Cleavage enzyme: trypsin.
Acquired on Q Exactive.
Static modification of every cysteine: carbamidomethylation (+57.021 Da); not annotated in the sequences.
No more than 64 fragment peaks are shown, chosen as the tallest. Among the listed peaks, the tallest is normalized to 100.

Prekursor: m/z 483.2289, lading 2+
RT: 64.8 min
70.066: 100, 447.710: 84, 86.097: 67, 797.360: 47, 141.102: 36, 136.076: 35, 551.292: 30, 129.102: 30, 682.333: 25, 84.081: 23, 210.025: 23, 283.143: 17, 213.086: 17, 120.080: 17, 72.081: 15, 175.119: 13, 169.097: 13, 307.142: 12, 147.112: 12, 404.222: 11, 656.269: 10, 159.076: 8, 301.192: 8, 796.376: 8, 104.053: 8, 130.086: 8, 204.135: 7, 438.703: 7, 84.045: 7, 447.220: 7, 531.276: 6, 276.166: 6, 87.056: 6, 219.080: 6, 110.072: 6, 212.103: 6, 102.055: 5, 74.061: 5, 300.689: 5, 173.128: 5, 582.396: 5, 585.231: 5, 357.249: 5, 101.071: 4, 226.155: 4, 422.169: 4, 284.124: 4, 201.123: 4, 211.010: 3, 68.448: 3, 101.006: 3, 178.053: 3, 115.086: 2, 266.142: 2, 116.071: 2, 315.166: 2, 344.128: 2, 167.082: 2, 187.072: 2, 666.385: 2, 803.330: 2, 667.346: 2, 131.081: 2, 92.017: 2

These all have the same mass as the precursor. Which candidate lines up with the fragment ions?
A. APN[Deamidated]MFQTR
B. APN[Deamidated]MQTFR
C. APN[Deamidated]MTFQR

Pick A, APN[Deamidated]MFQTR. Tally of matched b and y ions: 9 for A, 7 for B and 7 for C.

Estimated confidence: 0.99
Peak annotations: 70.066 immonium P, 447.710 y7++, 797.360 y6, 141.102 a2, 551.292 y4, 682.333 y5, 213.086 PN[Deamidated] internal, 120.080 immonium F, 175.119 y1, 169.097 b2, 404.222 y3, 104.053 immonium M, 438.703 y7-H2O++, 84.045 immonium Q-NH3, 276.166 y2, 74.061 immonium T, 101.071 immonium Q, 284.124 b3, 344.128 PN[Deamidated]M internal